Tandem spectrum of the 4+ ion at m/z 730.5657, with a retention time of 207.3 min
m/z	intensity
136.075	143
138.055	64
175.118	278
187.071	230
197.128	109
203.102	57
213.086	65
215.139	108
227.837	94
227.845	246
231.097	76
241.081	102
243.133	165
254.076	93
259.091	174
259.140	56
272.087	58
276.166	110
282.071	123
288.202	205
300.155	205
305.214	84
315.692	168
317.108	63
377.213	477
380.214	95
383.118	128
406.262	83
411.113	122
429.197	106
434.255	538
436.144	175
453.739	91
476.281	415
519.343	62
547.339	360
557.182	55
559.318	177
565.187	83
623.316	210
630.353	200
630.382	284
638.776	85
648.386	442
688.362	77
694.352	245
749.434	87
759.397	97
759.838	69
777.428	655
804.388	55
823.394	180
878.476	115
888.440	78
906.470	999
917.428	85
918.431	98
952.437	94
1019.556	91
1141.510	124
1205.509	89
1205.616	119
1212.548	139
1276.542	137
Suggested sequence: [+304.2071]-ELTEELGELEAS[+79.9663]S[+79.9663]DEEAM[+15.9949]VTTR (0.99)
PTMs: a TMTpro tag on the N-terminus, phosphorylation on S12, phosphorylation on S13 and oxidation on M18
Molecular formula: C107[13C]7H190N26[15N]2O54P2S
Monoisotopic mass: 2918.2354 Da
Explained intensity: 73%
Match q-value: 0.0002
Protein match: Isoform 5 of Ankyrin-2 (ANK2, Q01484-7)
Protein positions: 438-459
Precursor neutral mass: 2918.234 Da
Order not fixed by the main ion series: G7-E8, L9-D14
Explained peaks:
136.075	143	?
138.055	64	?
175.118	278	y1
187.071	230	GE internal
197.128	109	LT-H2O internal
203.102	57	TT internal
213.086	65	TE-H2O internal
215.139	108	LT internal
227.837	94	?
227.845	246	?
231.097	76	TE internal
241.081	102	EE-H2O internal
243.133	165	EL internal
254.076	93	?
259.091	174	EE internal
259.140	56	y2-NH3
272.087	58	?
276.166	110	y2
282.071	123	?
288.202	205	?
300.155	205	ELG internal
305.214	84	tag ion
315.692	168	?
317.108	63	?
377.213	477	y3
380.214	95	?
383.118	128	?
406.262	83	a1
411.113	122	?
429.197	106	EELG internal
434.255	538	b1
436.144	175	?
453.739	91	?
476.281	415	y4
519.343	62	a2
547.339	360	b2
557.182	55	?
559.318	177	y5-CH4SO
565.187	83	?
623.316	210	y5
630.353	200	y6-CH4SO
630.382	284	b3-H2O
638.776	85	?
648.386	442	b3
688.362	77	?
694.352	245	y6
749.434	87	a4
759.397	97	y7-CH4SO
759.838	69	?
777.428	655	b4
804.388	55	?
823.394	180	y7
878.476	115	a5
888.440	78	y8-CH4SO
906.470	999	b5
917.428	85	?
918.431	98	?
952.437	94	y8
1019.556	91	b6
1141.510	124	?
1205.509	89	?
1205.616	119	b8
1212.548	139	?
1276.542	137	?

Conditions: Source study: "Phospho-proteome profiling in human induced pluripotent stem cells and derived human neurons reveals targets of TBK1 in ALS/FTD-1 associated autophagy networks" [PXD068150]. The material is from Homo sapiens. Experimental condition: method: TMTpro 18-plex, Orbitrap HCD MS2. Peptides were generated by digestion with trypsin. MS2 fragmentation method: HCD.